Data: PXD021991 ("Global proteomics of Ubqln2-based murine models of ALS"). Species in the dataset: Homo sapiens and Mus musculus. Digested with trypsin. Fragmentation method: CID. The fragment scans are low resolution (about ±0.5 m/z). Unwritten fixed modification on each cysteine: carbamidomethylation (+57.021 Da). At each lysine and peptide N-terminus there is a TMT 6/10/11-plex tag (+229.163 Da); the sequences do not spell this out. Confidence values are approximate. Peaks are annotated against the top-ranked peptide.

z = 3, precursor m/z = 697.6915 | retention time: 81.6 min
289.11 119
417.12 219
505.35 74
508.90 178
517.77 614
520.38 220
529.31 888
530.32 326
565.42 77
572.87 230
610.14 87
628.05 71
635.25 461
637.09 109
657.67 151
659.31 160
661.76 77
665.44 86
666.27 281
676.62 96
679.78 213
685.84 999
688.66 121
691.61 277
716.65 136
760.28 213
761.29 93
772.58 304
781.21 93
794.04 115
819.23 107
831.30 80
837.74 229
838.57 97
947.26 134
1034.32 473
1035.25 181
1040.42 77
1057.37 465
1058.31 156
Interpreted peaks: 289.11 is y(2)+ | 417.12 is y(3)+ | 659.31 is y(5)+ | 760.28 is y(6)+ | 831.30 is y(7)+ | 1057.37 is y(9)+ | 529.31 is y(9)++ | 572.87 is y(10)++ | 637.09 is y(11)++ | 635.25 is b(3)+ | 819.23 is b(5)+ | 947.26 is b(6)+ | 1034.32 is b(7)+ | 517.77 is b(7)++ | 666.27 is b(10)++ | 716.65 is b(11)++ | 781.21 is b(12)++ | 837.74 is b(13)++ | 1040.42 is y(9)-NH3+ | 520.38 is y(9)-H2O++ | 772.58 is b(12)-H2O++ | 691.61 is precursor-H2O+++ | 761.29 is y(6)+ isotope | 1035.25 is b(7)+ isotope | 1058.31 is y(9)+ isotope
Sequence: EYLPSQSPEATELQNR
Assignment confidence: 99%
Modifications: only the fixed ones; Share of listed intensity explained: 70%; Backbone bonds with an ion: 10 of 15; Protein: Nesprin-2 (Syne2, Q6ZWQ0); Position in protein: 6604-6619; Species: Mus musculus; Precursor neutral mass: 2090.053 Da; Residues the ladder does not order: E1-L3, P4-S5, P8-E9, N15-R16